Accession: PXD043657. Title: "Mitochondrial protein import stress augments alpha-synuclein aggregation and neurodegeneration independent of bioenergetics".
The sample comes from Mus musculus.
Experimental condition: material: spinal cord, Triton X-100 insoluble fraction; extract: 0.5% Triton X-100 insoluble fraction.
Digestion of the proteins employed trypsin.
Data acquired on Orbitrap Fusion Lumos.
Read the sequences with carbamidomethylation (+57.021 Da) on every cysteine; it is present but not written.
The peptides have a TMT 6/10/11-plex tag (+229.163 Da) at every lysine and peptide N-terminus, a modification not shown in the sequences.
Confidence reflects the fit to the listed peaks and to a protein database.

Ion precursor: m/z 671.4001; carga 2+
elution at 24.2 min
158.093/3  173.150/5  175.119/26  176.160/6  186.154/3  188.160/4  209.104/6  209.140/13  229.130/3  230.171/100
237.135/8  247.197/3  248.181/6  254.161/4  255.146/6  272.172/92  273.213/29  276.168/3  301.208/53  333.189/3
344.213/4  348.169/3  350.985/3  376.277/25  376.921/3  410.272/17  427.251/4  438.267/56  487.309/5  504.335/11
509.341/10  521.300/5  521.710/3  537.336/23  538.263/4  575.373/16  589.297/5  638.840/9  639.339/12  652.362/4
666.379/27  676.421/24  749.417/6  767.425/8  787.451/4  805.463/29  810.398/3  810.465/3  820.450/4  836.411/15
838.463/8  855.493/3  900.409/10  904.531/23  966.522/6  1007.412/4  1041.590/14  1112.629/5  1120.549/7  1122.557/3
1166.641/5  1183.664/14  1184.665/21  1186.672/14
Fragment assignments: y1 +K at 376.277; y2 +Q at 504.335; y3 +A at 575.373; y4 +T at 676.421; y5 +E at 805.463; y6 +V at 904.531; y7 +H at 1041.590; y7(2+) at 521.300; b1 +A at 301.208; b2 +H at 438.267; b3 +V at 537.336; b4 +E at 666.379; b5 +T at 767.425; b6 +A at 838.463; b7 +Q at 966.522; y2-NH3 at 487.309; y5-H2O at 787.451; b5-H2O at 749.417; b6-H2O at 820.450; a1 at 273.213; a2 at 410.272; a3 at 509.341; a6 at 810.465; internal HV-CO at 209.140; internal HV at 237.135; tag ion at 230.171
Rank 1: AHVETAQK
Confidence: secure
Not ruled out: -
Mods: only the fixed ones | Monoisotopic mass: 1340.7818 Da | Matched intensity: 61% | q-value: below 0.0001 | Protein: Leucine-rich repeat-containing protein 57 (Lrrc57, Q9D1G5) | Measured neutral mass: 1340.786 Da | Stretches of unproven order: none